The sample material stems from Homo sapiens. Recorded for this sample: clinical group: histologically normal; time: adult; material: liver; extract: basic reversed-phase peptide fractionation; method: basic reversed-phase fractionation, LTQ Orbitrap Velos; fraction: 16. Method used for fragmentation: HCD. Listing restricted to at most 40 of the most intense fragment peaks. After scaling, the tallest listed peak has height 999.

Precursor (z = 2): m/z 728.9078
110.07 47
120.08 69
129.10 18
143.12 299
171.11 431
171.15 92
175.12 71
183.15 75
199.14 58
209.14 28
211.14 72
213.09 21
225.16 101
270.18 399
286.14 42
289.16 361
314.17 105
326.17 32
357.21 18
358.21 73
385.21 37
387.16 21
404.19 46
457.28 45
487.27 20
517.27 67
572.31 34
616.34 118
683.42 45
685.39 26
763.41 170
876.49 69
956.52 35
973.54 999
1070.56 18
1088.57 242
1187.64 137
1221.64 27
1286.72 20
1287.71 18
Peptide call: GIVVDPLFVLDNR 99%
PTMs: none | Molecular formula: C67H109N17O19 | Monoisotopic mass: 1455.8086 Da | Bonds covered: 11 of 12 | From protein: Long-chain fatty acid transport protein 5 (SLC27A5, Q9Y2P5) | Location: 656-668 | Species: Homo sapiens | Precursor neutral mass: 1455.801 Da | Stretches of unproven order: G1-I2
Labelled peaks:
mz,ion
175.12,y1
289.16,y2
404.19,y3
517.27,y4
616.34,y5
763.41,y6
876.49,y7
973.54,y8
487.27,y8^2
1088.57,y9
1187.64,y10
171.11,b2
270.18,b3
387.16,y3-NH3
956.52,y8-NH3
1070.56,y9-H2O
143.12,a2
171.15,internal VV-CO
183.15,internal PL-CO
199.14,internal VV
211.14,internal PL
213.09,internal DP
314.17,internal VVD
326.17,internal DPL
358.21,internal PLF
457.28,internal PLFV
685.39,internal PLFVLD
120.08,F immonium